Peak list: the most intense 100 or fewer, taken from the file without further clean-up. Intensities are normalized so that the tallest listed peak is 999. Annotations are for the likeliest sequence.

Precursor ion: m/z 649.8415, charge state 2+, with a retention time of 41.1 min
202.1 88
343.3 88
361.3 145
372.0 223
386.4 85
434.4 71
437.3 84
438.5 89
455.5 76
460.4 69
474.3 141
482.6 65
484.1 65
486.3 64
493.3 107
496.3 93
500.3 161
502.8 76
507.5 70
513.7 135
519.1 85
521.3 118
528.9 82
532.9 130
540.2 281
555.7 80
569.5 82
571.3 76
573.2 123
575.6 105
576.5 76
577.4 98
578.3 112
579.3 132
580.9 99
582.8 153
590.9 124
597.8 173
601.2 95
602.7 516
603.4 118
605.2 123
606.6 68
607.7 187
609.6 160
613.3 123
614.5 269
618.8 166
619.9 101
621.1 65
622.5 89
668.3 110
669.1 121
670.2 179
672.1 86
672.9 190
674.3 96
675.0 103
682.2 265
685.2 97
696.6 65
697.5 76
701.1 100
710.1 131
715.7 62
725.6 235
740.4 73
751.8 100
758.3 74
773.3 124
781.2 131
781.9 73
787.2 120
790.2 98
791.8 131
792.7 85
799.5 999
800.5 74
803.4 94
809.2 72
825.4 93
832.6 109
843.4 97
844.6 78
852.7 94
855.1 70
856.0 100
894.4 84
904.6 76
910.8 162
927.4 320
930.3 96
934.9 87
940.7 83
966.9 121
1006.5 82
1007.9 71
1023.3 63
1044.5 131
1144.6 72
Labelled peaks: 202.1 b2, 361.3 y3, 474.3 y4, 500.3 b5, 579.3 b6-H2O, 799.5 y7, 800.5 y7 isotope, 825.4 b8, 927.4 y8
Call: [Carbamidomethyl]-GSGLQPDLIEGR
How sure: weak
Precursor neutral mass: 1297.668 Da

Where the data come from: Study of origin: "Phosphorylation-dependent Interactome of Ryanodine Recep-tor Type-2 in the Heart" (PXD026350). organism=Mus musculus. Recorded for this sample: material: heart ventricle lysate. Cleaved with trypsin. Which instrument and fragmentation? LTQ Orbitrap Discovery and CID. Expect fragment mass errors of up to 0.5 m/z.